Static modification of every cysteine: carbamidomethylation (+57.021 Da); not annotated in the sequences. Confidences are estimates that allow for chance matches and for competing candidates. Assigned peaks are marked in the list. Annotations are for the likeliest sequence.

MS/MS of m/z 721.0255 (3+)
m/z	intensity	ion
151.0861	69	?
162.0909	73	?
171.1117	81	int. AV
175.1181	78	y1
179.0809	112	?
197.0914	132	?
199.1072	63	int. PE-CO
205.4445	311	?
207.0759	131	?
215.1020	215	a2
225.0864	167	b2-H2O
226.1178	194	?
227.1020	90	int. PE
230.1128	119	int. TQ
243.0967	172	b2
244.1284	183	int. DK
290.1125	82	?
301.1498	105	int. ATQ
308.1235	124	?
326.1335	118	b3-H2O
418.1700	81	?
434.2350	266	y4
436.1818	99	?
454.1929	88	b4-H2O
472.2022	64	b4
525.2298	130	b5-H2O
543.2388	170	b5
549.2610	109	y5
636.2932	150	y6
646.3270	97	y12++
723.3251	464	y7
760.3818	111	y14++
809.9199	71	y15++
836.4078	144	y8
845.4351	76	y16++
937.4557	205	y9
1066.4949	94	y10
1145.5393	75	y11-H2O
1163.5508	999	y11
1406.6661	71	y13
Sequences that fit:
- (+42.01)-EATQAVLDKPETLSSDASTR	0.85
- other	0.15
Calculated mass: 2160.0546 Da | Precursor error: +0.0 ppm | Intensity explained: 77% | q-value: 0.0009 | Protein match: Very long-chain specific acyl-CoA dehydrogenase, mitochondrial (Acadvl, P50544) | Protein's organism: Mus musculus | Residues whose order the peaks leave open: E1-A2, T3-Q4, A17-T19

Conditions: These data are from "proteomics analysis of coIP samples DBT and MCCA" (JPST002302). The origin of the sample is Mus musculus. The protease used was trypsin. Setup: Q Exactive, HCD.